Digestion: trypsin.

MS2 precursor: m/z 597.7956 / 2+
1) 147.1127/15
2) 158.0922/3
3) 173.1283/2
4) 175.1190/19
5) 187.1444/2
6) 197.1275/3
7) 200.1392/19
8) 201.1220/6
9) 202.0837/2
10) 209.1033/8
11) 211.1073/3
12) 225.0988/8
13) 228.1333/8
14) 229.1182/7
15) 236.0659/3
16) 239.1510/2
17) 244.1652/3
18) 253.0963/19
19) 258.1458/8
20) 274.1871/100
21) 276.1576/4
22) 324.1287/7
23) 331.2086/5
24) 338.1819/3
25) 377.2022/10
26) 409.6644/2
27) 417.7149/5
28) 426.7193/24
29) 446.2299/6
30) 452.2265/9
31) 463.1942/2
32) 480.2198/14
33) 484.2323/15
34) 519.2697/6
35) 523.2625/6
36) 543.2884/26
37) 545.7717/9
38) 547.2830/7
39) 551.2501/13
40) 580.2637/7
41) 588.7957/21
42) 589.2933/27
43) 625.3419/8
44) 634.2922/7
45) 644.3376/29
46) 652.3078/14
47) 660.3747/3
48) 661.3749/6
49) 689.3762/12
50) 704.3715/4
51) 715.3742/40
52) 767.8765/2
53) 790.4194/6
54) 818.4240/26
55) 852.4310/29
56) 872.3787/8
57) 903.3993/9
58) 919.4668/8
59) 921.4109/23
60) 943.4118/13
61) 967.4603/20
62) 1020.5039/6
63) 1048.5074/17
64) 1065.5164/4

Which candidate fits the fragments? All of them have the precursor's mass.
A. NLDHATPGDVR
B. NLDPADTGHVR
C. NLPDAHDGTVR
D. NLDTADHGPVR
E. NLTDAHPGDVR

Choice A, NLDHATPGDVR. Series b and y, matched ions: 15 for A, 8 for B, 7 for C, 8 for D and 9 for E.

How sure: 99%
Explained peaks: y(1)-NH3 (158.0922); y(1) (175.1190); a(2) (200.1392); internal-LD-CO (201.1220); internal-HA (209.1033); b(2)-NH3 (211.1073); b(2) (228.1333); internal-LD (229.1182); y(2) (274.1871); internal-DHA (324.1287); y(8)-H2O++ (417.7149); y(8)++ (426.7193); y(4) (446.2299); a(4) (452.2265); b(4)-NH3 (463.1942); b(4) (480.2198); y(9)++ (484.2323); a(5) (523.2625); y(5) (543.2884); b(5) (551.2501); parent-H2O++ (588.7957); parent-H2O++ isotope (589.2933); b(6)-H2O (634.2922); y(6) (644.3376); b(6) (652.3078); y(7) (715.3742); y(8) (852.4310); b(9)-H2O (903.3993); b(9) (921.4109); y(9) (967.4603)